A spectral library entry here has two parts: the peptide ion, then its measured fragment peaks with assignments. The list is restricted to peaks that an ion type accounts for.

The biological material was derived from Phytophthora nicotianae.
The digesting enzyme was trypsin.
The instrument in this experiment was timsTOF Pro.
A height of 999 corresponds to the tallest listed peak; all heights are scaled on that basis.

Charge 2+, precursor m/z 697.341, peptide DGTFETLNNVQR
303.180 Th, 129 = y2
403.158 Th, 78 = b4-18
516.295 Th, 76 = y4
532.214 Th, 112 = b5-18
551.787 Th, 71 = y9-18^2
630.333 Th, 441 = y5
743.415 Th, 487 = y6
764.346 Th, 69 = b7
827.434 Th, 118 = y7-17
844.466 Th, 999 = y7
955.495 Th, 75 = y8-18
973.512 Th, 787 = y8
1120.579 Th, 280 = y9
Confidence in the match: confident, 99%

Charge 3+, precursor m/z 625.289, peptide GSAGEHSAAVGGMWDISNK
381.697 Th, 38 = y6^2
447.209 Th, 61 = y7^2
461.274 Th, 103 = y4
462.720 Th, 40 = b11^2
491.224 Th, 54 = b12^2
504.235 Th, 56 = y9^2
576.302 Th, 353 = y5
619.608 Th, 48 = prec-17^3
697.292 Th, 85 = b8
750.319 Th, 84 = b9-18
762.381 Th, 999 = y6
768.331 Th, 798 = b9
807.352 Th, 58 = b17^2
839.408 Th, 117 = a10
865.401 Th, 127 = y17^2
867.399 Th, 440 = b10
893.424 Th, 254 = y7
924.423 Th, 100 = b11
950.445 Th, 105 = y8
981.451 Th, 486 = b12
989.454 Th, 77 = y9-18
1007.465 Th, 496 = y9
1094.472 Th, 42 = b13-18
1106.532 Th, 149 = y10
1112.484 Th, 142 = b13
1298.551 Th, 164 = b14
1658.772 Th, 62 = y16
Confidence in the match: confident, 99%

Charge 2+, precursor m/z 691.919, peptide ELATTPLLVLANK
296.166 Th, 24 = b3-18
332.194 Th, 24 = y3
397.211 Th, 24 = b4-18
434.292 Th, 79 = y8^2
445.280 Th, 91 = y4
475.811 Th, 16 = y9-18^2
498.268 Th, 120 = b5-18
516.270 Th, 28 = b5
544.350 Th, 74 = y5
561.861 Th, 15 = y11-18^2
657.437 Th, 133 = y6
770.520 Th, 33 = y7
850.545 Th, 25 = y8-17
867.569 Th, 999 = y8
920.533 Th, 25 = b9-18
938.552 Th, 15 = b9
968.616 Th, 389 = y9
1033.649 Th, 69 = b10-18
1069.661 Th, 235 = y10
1104.670 Th, 20 = b11-18
1140.708 Th, 128 = y11
Confidence in the match: confident, 99%

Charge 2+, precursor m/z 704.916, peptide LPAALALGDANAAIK
240.136 Th, 18 = int. PAA
242.186 Th, 11 = y2-18
282.182 Th, 21 = b3
298.215 Th, 11 = int. LAL
325.224 Th, 36 = a4
353.219 Th, 39 = b4
424.254 Th, 50 = int. PAALA
537.341 Th, 112 = b6
599.841 Th, 15 = y13^2
639.860 Th, 16 = y14-17^2
650.429 Th, 70 = b7
759.401 Th, 267 = y8
822.473 Th, 10 = b9
872.485 Th, 317 = y9
943.522 Th, 314 = y10
1127.633 Th, 35 = y12
1149.631 Th, 11 = b13
1198.693 Th, 50 = y13
1295.732 Th, 290 = y14
1408.822 Th, 999 = prec
Confidence in the match: confident, 99%